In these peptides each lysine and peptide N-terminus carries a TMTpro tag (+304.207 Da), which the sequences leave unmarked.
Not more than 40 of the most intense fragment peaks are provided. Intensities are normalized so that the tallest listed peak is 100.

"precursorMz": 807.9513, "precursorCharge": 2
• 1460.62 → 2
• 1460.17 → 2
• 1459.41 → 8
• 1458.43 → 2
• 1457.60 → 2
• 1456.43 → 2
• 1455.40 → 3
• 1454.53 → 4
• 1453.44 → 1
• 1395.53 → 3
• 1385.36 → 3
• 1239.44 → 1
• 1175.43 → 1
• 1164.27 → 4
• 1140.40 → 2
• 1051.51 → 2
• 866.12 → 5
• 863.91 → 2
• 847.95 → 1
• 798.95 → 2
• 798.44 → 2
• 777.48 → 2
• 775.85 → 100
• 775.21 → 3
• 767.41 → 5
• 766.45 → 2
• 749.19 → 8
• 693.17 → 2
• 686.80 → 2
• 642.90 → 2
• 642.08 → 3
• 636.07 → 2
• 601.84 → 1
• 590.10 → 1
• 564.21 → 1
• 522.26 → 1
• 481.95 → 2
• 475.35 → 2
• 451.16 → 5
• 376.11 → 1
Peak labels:
451.16 y1+
749.19 y4+
866.12 b5+
1164.27 b8+
Peptide: AVM[Oxidation]EDINAK
P(correct): 0.90
Mods: oxidation on M3
Chemical formula: C57[13C]14H121N13[15N]4O22S
Calculated monoisotopic mass: 1613.8944 Da
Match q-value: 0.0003
Stretches of unproven order: A1-D5, I6-A8

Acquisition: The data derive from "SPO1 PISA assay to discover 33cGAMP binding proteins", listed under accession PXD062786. The biological material was derived from Bacillus phage SPO1. Sample conditions: material: phage-infected cell lysate; extract: soluble protein after heat treatment (PISA); multiplexed conditions: buffer control, 3′3′-cGAMP 200 µM, 3′3′-cGG 200 µM; heat gradient 48–58 °C. The digestion used trypsin. The peptide ions were fragmented by CID; the mass spectrometer was Orbitrap Eclipse. Fragment tolerance: 0.5 m/z.